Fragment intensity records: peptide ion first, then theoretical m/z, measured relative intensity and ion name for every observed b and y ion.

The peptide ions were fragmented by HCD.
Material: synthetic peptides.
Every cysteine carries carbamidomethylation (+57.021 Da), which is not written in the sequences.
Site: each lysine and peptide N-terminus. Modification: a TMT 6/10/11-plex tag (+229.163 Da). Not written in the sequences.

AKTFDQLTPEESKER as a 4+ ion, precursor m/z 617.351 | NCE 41
[1204.637 30] y8+
[1149.667 20] b6+
[1103.589 140] y7+
[1021.608 30] b5+
[1006.537 20] y6+
[877.494 30] y5+
[764.761 50] b14+++
[748.451 40] y4+
[723.393 70] y10++
[682.403 60] b8++
[661.419 40] y3+
[659.364 20] y9++
[658.465 10] b2+
[631.879 120] b7++
[602.822 60] y8++
[575.337 529] b6++
[552.298 210] y7++
[511.308 999] b5++
[503.772 10] y6++
[453.794 100] b4++
[439.251 160] y5++
[380.260 140] b3++
[374.729 150] y4++
[329.736 60] b2++
[304.162 30] y2+
[301.207 90] b1+
[175.119 330] y1+

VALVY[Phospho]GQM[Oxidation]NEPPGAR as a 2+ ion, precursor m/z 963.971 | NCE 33
[1598.703 70] y14+
[1527.666 20] y13+
[1430.659 120] b10+
[1414.582 40] y12+
[1315.514 40] y11+
[1072.484 40] y10+
[1040.538 70] b7+
[912.479 30] b6+
[855.458 110] b5+
[740.369 50] y7+
[626.326 40] y6+
[612.428 250] b4+
[513.360 290] b3+
[497.283 999] y5+
[400.276 350] b2+
[400.230 30] y4+
[329.239 400] b1+
[303.178 30] y3+
[246.156 20] y2+
[175.119 150] y1+

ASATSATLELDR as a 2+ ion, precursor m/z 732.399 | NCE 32
[1289.679 649] b11+
[1174.652 70] b10+
[1163.590 430] y11+
[1076.558 170] y10+
[1061.568 400] b9+
[1005.521 160] y9+
[932.525 150] b8+
[904.473 150] y8+
[819.441 280] b7+
[817.441 70] y7+
[746.404 60] y6+
[718.393 220] b6+
[647.356 140] b5+
[645.357 70] y5+
[560.324 180] b4+
[532.273 30] y4+
[459.276 170] b3+
[403.230 320] y3+
[388.239 150] b2+
[301.207 360] b1+
[290.146 60] y2+
[175.119 999] y1+

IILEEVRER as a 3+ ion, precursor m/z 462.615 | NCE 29
[827.508 190] b5+
[698.465 160] b4+
[606.363 140] b8++
[569.422 140] b3+
[559.331 10] y4+
[541.842 50] b7++
[522.296 80] y8++
[465.754 20] y7++
[456.338 210] b2+
[409.212 10] y6++
[344.690 300] y5++
[343.254 90] b1+
[304.162 30] y2+
[280.169 999] y4++
[230.635 10] y3++
[175.119 140] y1+

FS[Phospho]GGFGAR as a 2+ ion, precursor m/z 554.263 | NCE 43
[658.280 80] b4+
[564.289 300] y6+
[507.267 70] y5+
[377.239 230] b1+
[303.178 110] y3+
[246.156 70] y2+
[175.119 999] y1+

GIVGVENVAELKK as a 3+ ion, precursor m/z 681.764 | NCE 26
[1046.697 250] y5+
[898.520 250] b7+
[834.508 500] b12++
[822.508 749] y11++
[784.477 250] b6+
[772.974 749] y10++
[733.534 250] y2+
[694.929 250] y8++
[655.434 250] b5+
[630.408 749] y7++
[523.852 500] y5++
[499.344 250] b3+
[488.334 250] y4++
[423.812 999] y3++
[400.276 500] b2+
[376.276 749] y1+

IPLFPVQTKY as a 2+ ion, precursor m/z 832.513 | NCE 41
[1321.772 210] y9+
[1111.635 180] y7+
[964.567 889] y6+
[867.514 100] y5+
[768.445 420] y4+
[700.460 140] b4+
[640.387 480] y3+
[553.391 280] b3+
[539.339 300] y2+
[440.307 120] b2+
[343.254 999] b1+

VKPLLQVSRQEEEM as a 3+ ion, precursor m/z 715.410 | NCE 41
[1458.726 240] y12+
[1361.673 60] y11+
[1248.589 120] y10+
[1137.776 40] b6+
[1135.505 180] y9+
[1009.717 60] b5+
[1007.446 170] y8+
[933.564 60] b12++
[908.495 90] y13++
[908.378 110] y7+
[896.633 70] b4+
[869.043 40] b11++
[821.346 50] y6+
[740.492 110] b9++
[686.497 220] b2+
[662.442 180] b8++
[618.926 290] b7++
[569.392 999] b6++
[505.362 659] b5++
[448.820 969] b4++
[392.278 210] b3++
[343.752 859] b2++
[329.239 769] b1+
[150.058 320] y1+

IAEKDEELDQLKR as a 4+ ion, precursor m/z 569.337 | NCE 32
[815.440 40] b10++
[751.411 709] b9++
[700.743 180] b12+++
[693.898 60] b8++
[687.875 20] y9++
[644.698 110] y12+++
[637.356 240] b7++
[630.361 130] y8++
[621.019 20] y11+++
[578.005 50] y10+++
[572.834 100] b6++
[565.840 70] y7++
[543.334 30] b3+
[508.313 200] b5++
[501.319 150] y6++
[450.800 30] b4++
[444.777 20] y5++
[414.291 10] b2+
[387.263 999] y4++
[343.254 40] b1+
[323.234 10] y3++
[175.119 90] y1+

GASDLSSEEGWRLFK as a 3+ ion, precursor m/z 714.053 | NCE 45
[1467.779 30] y10+
[1162.542 80] b10+
[1105.521 70] b9+
[1035.630 40] y6+
[976.478 90] b8+
[848.449 40] y12++
[847.436 110] b7+
[790.935 40] y11++
[760.404 180] b6+
[673.372 220] b5+
[636.428 240] y3+
[582.840 50] y7++
[560.288 999] b4+
[523.344 380] y2+
[518.319 110] y6++
[445.261 50] b3+
[376.276 460] y1+
[358.229 110] b2+
[287.192 210] b1+
[120.081 200] imm F

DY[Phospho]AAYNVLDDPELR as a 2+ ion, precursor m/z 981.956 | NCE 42
[1106.476 20] b7+
[1007.407 100] b6+
[893.364 50] b5+
[744.352 10] y6+
[730.301 160] b4+
[659.264 130] b3+
[629.325 50] y5+
[588.227 110] b2+
[514.298 999] y4+
[345.197 200] b1+
[288.203 440] y2+
[175.119 280] y1+

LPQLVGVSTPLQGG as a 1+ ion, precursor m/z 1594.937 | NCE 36
[1124.688 40] b9+
[1023.640 210] b8+
[936.608 240] b7+
[837.540 529] b6+
[780.518 400] b5+
[681.450 709] b4+
[568.366 619] b3+
[471.256 200] y5+
[440.307 80] b2+
[343.254 999] b1+
[261.119 80] y3+

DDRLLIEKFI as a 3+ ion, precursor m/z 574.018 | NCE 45
[1104.723 212] y7+
[1084.620 287] b7+
[991.639 175] y6+
[955.577 100] b6+
[878.555 350] y5+
[842.493 137] b5+
[765.471 637] y4+
[688.429 450] y9++
[636.428 500] y3+
[630.916 275] y8++
[616.325 87] b3+
[542.814 524] b7++
[478.292 75] b6++
[460.224 749] b2+
[421.750 450] b5++
[365.208 237] b4++
[345.197 999] b1+
[308.666 861] b3++
[279.170 100] y2+
[132.102 50] y1+